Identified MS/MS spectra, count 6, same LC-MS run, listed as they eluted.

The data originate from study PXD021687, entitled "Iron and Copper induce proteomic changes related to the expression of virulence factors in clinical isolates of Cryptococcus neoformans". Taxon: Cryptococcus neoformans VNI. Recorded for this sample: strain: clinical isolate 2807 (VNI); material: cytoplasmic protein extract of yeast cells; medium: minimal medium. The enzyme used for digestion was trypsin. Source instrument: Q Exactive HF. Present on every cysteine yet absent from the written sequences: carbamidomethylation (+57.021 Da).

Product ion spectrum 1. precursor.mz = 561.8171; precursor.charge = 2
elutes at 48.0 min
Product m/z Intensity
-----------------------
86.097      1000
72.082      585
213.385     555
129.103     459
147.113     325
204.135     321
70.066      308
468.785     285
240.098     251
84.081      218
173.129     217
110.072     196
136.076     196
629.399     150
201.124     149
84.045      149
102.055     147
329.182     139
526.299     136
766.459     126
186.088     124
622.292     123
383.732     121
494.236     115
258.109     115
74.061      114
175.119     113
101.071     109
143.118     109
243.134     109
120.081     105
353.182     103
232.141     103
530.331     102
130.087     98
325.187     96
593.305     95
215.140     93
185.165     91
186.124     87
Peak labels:
147.113: y1 +K
204.135: y2 +G
530.331: y5 +INV
629.399: y6 +V
766.459: y7 +H
383.732: y7^2
468.785: y9^2 +GI
526.299: y10^2 +D
494.236: b5
593.305: b6 +V
129.103: y1-H2O
130.087: y1-NH3
186.124: y2-H2O
72.082: Imm-V
84.081: Imm-K-NH3
86.097: Imm-L/I
110.072: Imm-H
Call: ADGIHVINVGK [99%]

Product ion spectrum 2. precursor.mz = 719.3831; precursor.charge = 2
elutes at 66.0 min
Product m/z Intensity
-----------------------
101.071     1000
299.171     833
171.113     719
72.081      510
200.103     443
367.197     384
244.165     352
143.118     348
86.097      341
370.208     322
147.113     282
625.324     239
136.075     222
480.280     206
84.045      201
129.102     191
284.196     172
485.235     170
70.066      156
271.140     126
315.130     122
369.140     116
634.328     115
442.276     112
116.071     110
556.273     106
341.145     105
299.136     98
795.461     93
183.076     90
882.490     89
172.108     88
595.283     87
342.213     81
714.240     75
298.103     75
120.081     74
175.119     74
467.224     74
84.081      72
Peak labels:
147.113: y1 +K
367.197: y3 +GY
480.280: y4 +L
795.461: y7 +TTI
882.490: y8 +S
634.328: y12^2
171.113: b2 +VA
299.171: b3 +Q
370.208: b4 +A
485.235: b5 +D
556.273: b6 +A
129.102: y1-H2O
625.324: y12-H2O^2
467.224: b5-H2O
143.118: a2
342.213: a4
172.108: internal-AQ-CO
200.103: internal-AQ
271.140: internal-AQA
284.196: internal-ILG
315.130: internal-QAD
72.081: Imm-V
84.045: Imm-Q-NH3
84.081: Imm-K-NH3
86.097: Imm-L/I
101.071: Imm-Q
136.075: Imm-Y
Call: VAQADASTTILGYK [99%]

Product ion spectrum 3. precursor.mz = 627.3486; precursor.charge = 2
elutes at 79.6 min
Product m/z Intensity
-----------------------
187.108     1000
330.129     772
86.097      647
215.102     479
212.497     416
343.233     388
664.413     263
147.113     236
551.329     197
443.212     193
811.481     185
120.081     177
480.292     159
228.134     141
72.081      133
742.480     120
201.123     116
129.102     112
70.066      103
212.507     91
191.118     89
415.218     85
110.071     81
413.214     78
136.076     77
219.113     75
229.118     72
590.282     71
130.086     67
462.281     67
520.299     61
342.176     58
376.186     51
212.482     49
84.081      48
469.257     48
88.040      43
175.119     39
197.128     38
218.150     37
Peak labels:
147.113: y1 +K
343.233: y3 +PV
480.292: y4 +H
551.329: y5 +A
664.413: y6 +L
811.481: y7 +F
520.299: y9^2 +DL
215.102: b2 +DV
330.129: b3 +D
443.212: b4 +L
590.282: b5 +F
129.102: y1-H2O
130.086: y1-NH3
462.281: y4-H2O
88.040: a1
187.108: a2
415.218: a4
197.128: internal-PV
201.123: internal-DL-CO
229.118: internal-DL
376.186: internal-DLF
469.257: internal-FLAH
70.066: Imm-P
72.081: Imm-V
84.081: Imm-K-NH3
86.097: Imm-L/I
110.071: Imm-H
120.081: Imm-F
Call: DVDLFLAHPVK [99%]

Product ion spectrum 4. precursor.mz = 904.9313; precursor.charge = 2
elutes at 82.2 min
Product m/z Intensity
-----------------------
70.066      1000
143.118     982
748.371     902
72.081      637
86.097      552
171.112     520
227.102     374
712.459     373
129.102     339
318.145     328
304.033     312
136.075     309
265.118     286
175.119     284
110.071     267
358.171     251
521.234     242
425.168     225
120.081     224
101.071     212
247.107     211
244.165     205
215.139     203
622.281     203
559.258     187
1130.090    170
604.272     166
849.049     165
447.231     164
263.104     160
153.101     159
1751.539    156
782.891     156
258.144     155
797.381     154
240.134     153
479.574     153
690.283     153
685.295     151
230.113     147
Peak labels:
175.119: y1 +R
447.231: y4 +NAS
748.371: y7 +PGF
265.118: b2 +YT
521.234: b5 +AGQ
622.281: b6 +T
247.107: b2-H2O
318.145: b3-H2O
604.272: b6-H2O
230.113: internal-QT
358.171: internal-TAGQ
70.066: Imm-P
86.097: Imm-L/I
101.071: Imm-Q
120.081: Imm-F
136.075: Imm-Y
Call: YTAGQTYLYPGFNASR [90%]

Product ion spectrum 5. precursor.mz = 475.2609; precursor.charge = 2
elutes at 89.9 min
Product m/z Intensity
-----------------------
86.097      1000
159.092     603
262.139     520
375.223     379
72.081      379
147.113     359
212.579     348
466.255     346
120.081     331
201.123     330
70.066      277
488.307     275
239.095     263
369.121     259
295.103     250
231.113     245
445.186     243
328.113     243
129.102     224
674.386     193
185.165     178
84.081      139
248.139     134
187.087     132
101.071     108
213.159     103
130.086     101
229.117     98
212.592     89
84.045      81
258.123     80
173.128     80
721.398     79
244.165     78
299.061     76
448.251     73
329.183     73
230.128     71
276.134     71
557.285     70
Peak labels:
147.113: y1 +K
262.139: y2 +D
375.223: y3 +I
488.307: y4 +L
674.386: y5 +W
276.134: b2 +QF
129.102: y1-H2O
130.086: y1-NH3
329.183: y5-NH3^2
258.123: b2-H2O
445.186: b3-NH3
557.285: b4-H2O
101.071: a1
248.139: a2
466.255: precursor-H2O^2
201.123: internal-ID-CO
229.117: internal-ID
84.045: Imm-Q-NH3
84.081: Imm-K-NH3
86.097: Imm-L/I
120.081: Imm-F
159.092: Imm-W
Call: QFWLIDK [99%]

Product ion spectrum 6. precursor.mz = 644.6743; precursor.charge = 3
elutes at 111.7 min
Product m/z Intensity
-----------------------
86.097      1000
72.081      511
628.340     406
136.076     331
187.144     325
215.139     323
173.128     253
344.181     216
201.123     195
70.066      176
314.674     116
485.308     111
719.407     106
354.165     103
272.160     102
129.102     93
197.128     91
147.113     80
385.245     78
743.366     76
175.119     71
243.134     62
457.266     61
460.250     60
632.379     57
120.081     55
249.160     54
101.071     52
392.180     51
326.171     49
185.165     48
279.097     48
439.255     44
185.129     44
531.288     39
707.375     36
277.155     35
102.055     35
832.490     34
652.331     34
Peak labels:
175.119: y1 +R
460.250: y4 +GLD
531.288: y5 +A
628.340: y6 +P
314.674: y6^2
743.366: y7 +D
201.123: b2 +TV
272.160: b3 +A
385.245: b4 +I
173.128: a2
185.129: internal-AI
249.160: internal-LY-CO
277.155: internal-LY
279.097: internal-YD
392.180: internal-LYD
70.066: Imm-P
72.081: Imm-V
86.097: Imm-L/I
136.076: Imm-Y
Call: TVAIIDGSGVLYDPAGLDR [90%]